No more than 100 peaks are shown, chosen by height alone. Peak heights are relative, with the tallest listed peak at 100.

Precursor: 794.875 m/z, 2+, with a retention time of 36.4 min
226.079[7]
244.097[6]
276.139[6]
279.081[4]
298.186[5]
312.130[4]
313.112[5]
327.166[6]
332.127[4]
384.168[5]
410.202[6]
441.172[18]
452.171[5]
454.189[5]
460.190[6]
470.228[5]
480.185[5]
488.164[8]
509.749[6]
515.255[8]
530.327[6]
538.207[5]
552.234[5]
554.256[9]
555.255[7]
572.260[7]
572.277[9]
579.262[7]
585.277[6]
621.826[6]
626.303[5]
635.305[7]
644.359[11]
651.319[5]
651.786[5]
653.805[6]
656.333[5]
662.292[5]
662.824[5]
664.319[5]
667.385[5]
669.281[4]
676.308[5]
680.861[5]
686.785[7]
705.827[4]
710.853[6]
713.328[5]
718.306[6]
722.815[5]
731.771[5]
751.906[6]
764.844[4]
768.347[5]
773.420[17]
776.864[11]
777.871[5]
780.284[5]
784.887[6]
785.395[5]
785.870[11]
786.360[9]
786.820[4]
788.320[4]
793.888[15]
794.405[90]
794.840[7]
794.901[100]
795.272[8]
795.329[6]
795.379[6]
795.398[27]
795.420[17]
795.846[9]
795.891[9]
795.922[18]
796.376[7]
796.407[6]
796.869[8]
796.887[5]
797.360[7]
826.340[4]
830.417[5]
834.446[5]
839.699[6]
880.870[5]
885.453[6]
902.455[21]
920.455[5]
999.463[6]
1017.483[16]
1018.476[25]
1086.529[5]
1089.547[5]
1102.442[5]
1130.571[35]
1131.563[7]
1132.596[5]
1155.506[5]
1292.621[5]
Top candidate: ENSQLDEENLELR
Estimated probability: 99%
Molecular formula: C64H105N19O28 | Theoretical neutral mass: 1587.7376 Da | Explained intensity: 23% | Cleavages seen: 7 of 12 | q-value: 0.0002 | Protein: Girdin (CCDC88A, Q3V6T2) | Location: 695-707 | Taxon: Homo sapiens
Identified fragments: y9 1130.571, y7 902.455, b4-18 441.172, y6 773.420, y8 1017.483, y5 644.359, p-18^2 785.870, p-17^2 786.360, b5-18 554.256, internal-DEEN 488.164, b2-18 226.079, b5 572.260, b5-18+i 555.255, b2 244.097, y4 530.327, y8-18 999.463, y11-18^2 664.319, b3-18 313.112, b6-18 669.281

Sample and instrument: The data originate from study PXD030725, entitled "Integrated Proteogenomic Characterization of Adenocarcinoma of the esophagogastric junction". The biological material was derived from Homo sapiens. Recorded for this sample: material: esophagogastric junction tissue. Proteins were subjected to digestion with trypsin. The measurements were made on autoflex.